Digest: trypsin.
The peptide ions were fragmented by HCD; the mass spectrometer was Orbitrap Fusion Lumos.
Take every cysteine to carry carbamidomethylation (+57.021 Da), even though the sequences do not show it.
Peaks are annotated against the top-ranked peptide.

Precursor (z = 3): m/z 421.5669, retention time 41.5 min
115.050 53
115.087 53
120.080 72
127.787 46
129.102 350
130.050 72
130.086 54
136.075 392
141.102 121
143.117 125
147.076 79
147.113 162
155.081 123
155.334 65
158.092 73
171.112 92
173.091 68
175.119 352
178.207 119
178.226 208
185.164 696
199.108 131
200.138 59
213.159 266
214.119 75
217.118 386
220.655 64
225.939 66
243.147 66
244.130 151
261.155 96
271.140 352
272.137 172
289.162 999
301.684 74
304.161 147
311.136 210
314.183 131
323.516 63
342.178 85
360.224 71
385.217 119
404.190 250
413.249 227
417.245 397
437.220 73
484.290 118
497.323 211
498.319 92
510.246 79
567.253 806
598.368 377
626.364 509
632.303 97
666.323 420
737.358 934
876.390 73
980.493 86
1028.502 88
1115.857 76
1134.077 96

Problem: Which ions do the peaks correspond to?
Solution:
136.08,imm. Y
143.12,int. VA-CO
158.09,y1-NH3
171.11,int. VA
175.12,y1
185.16,a2
213.16,b2
272.14,y2-NH3
289.16,y2
314.18,int. AK[GG]
385.22,int. AK[GG]A
404.19,y3
413.25,int. VAK[GG]
484.29,int. VAK[GG]A
567.25,y4
666.32,y5
737.36,y6

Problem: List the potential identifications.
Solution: IVAK[GG]AVYDNR
How sure: 0.99